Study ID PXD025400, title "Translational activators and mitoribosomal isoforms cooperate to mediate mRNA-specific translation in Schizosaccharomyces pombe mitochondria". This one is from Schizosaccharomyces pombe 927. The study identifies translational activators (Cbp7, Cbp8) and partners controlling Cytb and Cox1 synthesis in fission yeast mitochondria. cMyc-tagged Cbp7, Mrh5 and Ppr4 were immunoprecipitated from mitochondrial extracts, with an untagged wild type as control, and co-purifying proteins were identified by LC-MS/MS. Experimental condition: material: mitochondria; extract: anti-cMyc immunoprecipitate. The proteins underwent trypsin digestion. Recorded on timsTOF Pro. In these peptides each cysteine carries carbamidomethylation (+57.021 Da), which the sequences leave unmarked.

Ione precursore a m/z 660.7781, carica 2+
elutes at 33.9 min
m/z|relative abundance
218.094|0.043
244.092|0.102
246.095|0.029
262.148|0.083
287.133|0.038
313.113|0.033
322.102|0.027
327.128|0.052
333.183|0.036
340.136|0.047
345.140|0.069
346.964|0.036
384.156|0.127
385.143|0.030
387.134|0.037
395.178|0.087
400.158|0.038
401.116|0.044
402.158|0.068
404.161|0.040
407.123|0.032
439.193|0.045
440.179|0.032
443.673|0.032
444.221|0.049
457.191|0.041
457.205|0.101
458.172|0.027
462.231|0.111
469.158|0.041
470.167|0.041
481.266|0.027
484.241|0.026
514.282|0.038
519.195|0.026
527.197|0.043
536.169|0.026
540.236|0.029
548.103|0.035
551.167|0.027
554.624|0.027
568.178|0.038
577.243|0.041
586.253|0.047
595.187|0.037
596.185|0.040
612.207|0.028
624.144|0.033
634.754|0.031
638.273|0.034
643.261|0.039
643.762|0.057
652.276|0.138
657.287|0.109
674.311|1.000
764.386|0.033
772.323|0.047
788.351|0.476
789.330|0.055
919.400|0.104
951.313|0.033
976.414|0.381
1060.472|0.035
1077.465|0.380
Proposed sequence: DQTGMNPDEASR [high]
Modified residues: none; Precursor error: +0.3 ppm; Backbone bonds with an ion: 7 of 11; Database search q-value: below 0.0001; Source protein: Protein phosphatase 2C homolog C10F6.17c (SPAC10F6.17c, O14189); Taxon: Schizosaccharomyces pombe; Observed mass: 1319.542 Da; Order taken from the database: D1-Q2, P7-D8, E9-A10, S11-R12
Identified fragments:
  244.09 b2
  262.15 y2
  287.13 int QTG
  327.13 b3-H2O
  345.14 b3
  402.16 b4
  404.16 int TGMN
  444.22 y4-H2O
  458.17 int MNPD
  462.23 y4
  657.29 y6-NH3
  674.31 y6
  788.35 y7
  919.40 y8
  976.41 y9
  1077.47 y10